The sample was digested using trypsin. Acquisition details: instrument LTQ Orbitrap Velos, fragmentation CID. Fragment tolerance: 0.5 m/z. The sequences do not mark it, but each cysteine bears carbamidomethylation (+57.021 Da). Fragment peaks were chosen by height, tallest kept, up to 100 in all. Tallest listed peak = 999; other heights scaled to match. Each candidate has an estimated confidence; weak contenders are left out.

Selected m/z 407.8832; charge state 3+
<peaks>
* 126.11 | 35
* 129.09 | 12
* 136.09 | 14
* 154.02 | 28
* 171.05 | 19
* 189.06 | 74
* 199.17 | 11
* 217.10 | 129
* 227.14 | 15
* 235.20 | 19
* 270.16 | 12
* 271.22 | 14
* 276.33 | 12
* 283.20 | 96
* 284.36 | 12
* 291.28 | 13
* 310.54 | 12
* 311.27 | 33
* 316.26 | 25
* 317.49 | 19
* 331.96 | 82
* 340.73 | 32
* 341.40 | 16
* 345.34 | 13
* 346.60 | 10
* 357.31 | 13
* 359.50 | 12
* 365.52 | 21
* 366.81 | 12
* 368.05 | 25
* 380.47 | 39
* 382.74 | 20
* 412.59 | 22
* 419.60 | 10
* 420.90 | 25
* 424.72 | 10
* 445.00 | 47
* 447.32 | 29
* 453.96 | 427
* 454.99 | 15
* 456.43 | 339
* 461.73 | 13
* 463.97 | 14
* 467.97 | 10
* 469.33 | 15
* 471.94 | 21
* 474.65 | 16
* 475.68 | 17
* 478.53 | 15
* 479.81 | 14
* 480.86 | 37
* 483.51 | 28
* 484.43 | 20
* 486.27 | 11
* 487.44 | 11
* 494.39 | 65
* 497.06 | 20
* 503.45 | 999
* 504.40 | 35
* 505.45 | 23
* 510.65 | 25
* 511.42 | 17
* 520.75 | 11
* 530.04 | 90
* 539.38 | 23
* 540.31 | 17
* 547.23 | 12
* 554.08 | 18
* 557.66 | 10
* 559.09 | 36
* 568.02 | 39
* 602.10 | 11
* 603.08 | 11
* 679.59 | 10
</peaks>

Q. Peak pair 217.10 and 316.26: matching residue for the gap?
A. The residue mass of valine (V) is 99.07, which matches the gap of 99.16.

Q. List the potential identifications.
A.
#1 SEVPEEKLYK 0.98

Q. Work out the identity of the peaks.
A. a2 189.06, b2 217.10, b3 316.26, y5-H2O 2+ 331.96, y5 2+ 340.73, y7 2+ 453.96, b8 2+ 456.43, y8 2+ 503.45, y9 2+ 568.02

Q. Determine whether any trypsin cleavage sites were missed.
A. 1 missed: after K7.